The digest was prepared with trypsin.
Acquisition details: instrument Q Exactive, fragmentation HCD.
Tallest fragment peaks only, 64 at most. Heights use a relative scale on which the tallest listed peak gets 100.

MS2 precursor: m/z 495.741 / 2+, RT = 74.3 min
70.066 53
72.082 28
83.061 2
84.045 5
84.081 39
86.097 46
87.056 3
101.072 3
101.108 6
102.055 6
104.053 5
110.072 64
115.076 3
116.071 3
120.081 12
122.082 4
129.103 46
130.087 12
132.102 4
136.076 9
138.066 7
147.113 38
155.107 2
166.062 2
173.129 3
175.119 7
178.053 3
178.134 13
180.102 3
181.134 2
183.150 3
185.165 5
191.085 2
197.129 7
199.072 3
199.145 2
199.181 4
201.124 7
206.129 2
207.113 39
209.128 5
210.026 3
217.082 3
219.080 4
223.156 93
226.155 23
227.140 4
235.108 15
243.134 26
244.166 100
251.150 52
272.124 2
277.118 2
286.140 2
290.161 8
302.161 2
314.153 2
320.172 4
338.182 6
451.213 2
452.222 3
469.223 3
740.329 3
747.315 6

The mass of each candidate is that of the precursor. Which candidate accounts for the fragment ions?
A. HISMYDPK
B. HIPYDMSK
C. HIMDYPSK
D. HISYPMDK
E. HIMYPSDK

A, that is, HISMYDPK. b and y ions matched: 7 for A, 3 for B, 3 for C, 4 for D and 3 for E.

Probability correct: 95%
Fragment ions: 70.066 (imm. P), 84.081 (imm. K-NH3), 86.097 (imm. L/I), 101.108 (imm. K), 104.053 (imm. M), 110.072 (imm. H), 129.103 (y1-H2O), 130.087 (y1-NH3), 136.076 (imm. Y), 147.113 (y1), 173.129 (internal IS-CO), 191.085 (internal SM-CO), 201.124 (internal IS), 219.080 (internal SM), 223.156 (a2), 226.155 (y2-H2O), 227.140 (y2-NH3), 244.166 (y2), 251.150 (b2), 320.172 (b3-H2O), 338.182 (b3), 451.213 (b4-H2O), 469.223 (b4), 740.329 (y6), 747.315 (b6)